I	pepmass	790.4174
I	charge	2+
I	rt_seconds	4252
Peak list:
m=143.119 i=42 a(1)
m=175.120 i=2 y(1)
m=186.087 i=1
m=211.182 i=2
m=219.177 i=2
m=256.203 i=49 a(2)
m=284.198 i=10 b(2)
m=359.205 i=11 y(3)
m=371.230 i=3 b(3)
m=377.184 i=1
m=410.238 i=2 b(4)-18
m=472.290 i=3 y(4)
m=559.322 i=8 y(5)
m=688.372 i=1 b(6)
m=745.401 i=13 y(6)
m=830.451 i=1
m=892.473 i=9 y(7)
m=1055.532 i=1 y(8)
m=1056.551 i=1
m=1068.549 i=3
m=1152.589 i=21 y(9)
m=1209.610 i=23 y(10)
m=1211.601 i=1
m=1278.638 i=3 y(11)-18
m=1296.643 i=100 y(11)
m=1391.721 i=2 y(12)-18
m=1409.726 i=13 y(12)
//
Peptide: [Carbamidomethyl]-LLSGPYFWSLPSR [medium]

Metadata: Sampled organism(s): Homo sapiens. Recorded for this sample: material: laser-microdissected glomeruli (FFPE kidney biopsy); clinical group: dense deposit disease. Peptides were produced with trypsin as the protease.